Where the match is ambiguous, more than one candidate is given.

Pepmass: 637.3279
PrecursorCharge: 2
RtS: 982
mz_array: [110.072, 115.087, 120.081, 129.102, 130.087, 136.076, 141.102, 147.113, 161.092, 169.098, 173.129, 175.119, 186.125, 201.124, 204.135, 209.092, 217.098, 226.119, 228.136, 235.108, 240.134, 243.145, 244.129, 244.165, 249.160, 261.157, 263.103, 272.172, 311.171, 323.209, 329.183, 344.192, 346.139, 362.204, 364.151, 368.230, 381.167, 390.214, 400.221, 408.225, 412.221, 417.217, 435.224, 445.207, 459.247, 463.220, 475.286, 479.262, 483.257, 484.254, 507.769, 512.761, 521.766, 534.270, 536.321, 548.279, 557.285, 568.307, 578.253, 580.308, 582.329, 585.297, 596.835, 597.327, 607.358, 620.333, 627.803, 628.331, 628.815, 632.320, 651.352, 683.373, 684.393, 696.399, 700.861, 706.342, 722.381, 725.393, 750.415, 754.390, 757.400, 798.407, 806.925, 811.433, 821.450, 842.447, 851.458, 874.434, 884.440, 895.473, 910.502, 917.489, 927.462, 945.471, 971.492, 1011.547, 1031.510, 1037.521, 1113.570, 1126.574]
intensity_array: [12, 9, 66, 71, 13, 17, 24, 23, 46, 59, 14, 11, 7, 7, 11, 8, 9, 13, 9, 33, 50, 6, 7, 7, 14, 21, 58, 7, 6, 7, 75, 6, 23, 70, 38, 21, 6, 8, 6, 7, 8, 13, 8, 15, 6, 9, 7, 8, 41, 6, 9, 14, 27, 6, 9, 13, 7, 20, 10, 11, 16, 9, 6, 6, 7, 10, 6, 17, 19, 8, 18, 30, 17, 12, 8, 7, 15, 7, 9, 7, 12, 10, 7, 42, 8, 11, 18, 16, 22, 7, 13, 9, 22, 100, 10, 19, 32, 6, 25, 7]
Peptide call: FDTVDKPAAPAAA 99%
Modified residues: none
Theoretical neutral mass: 1272.6350 Da
Precursor mass error: +4.9 ppm
Bond coverage: 10 of 12
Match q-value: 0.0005
Source protein: S-layer protein (slp, Q6M088)
Position in protein: 325-337
Protein's organism: Methanococcus maripaludis
Measured neutral mass: 1272.641 Da
Fragment assignments: 120.081 = imm. F, 141.102 = internal PA-CO, 161.092 = y2+, 169.098 = internal PA, 173.129 = internal TV-CO, 201.124 = internal TV, 235.108 = a2+, 240.134 = internal PAA, 244.129 = internal DK, 263.103 = b2+, 311.171 = y4-H2O+, 329.183 = y4+, 346.139 = b3-H2O+, 364.151 = b3+, 368.230 = internal KPAA, 400.221 = y5+, 408.225 = internal PAAPA, 412.221 = internal DKPA, 435.224 = a4+, 445.207 = b4-H2O+, 463.220 = b4+, 479.262 = internal PAAPAA, 512.761 = b10-H2O++, 521.766 = b10++, 548.279 = b11-H2O++, 557.285 = b11++, 568.307 = y7+, 578.253 = b5+, 628.815 = precursor-NH3++, 696.399 = y8+, 706.342 = b6+, 811.433 = y9+, 874.434 = b8+, 910.502 = y10+, 927.462 = b9-H2O+, 945.471 = b9+, 1011.547 = y11+, 1113.570 = b11+, 1126.574 = y12+

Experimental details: Organisms in this study: Nitratidesulfovibrio vulgaris str. Hildenborough and Methanococcus maripaludis S2. Sample conditions: treatment: monoculture; material: whole cells; medium: CCMA medium, anaerobic, 37 °C; time: stationary phase. Protease used: trypsin. How were the spectra acquired? On Orbitrap Exploris 480, using HCD.